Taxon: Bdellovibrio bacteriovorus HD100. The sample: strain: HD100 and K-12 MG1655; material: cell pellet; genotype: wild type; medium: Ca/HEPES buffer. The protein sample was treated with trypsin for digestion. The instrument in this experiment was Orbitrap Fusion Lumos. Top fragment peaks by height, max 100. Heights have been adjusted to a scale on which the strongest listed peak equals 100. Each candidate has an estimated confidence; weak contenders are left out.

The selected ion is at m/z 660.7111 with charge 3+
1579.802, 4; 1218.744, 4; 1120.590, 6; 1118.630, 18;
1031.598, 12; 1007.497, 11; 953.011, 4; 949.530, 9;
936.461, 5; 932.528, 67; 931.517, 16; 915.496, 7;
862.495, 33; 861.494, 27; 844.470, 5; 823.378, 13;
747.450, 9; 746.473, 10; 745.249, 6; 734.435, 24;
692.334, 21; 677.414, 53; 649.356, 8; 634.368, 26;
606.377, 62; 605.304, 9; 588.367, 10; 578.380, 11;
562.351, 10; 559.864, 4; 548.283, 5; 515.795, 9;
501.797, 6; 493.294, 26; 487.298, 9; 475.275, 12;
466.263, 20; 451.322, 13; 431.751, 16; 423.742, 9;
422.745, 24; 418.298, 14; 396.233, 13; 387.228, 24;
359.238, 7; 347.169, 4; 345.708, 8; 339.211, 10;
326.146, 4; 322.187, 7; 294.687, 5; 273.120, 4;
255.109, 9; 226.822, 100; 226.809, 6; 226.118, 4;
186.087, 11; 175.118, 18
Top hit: [+304.2071]-TSLAGQSVANLFQALR
Confidence in the match: 99%
Elemental formula: C81[13C]7H147N23[15N]2O26
Calculated mass: 1979.1125 Da
Precursor mass error: -0.5 ppm
Bond coverage: 13 of 15
Source protein: Uncharacterized protein (Bd1874, Q6MLX9)
Protein's organism: Bdellovibrio bacteriovorus
Fragment assignments: {"175.118": "y1+", "359.238": "y3+", "487.298": "y4+", "634.368": "y5+", "747.450": "y6+", "861.494": "y7+", "932.528": "y8+", "1031.598": "y9+", "1118.630": "y10+", "493.294": "b2+", "606.377": "b3+", "677.414": "b4+", "734.435": "b5+", "862.495": "b6+", "949.530": "b7+", "915.496": "y8-NH3+", "588.367": "b3-H2O+", "931.517": "b7-H2O+", "578.380": "a3+", "186.087": "int GQ", "255.109": "int GQS-H2O", "273.120": "int GQS", "347.169": "int FQA"}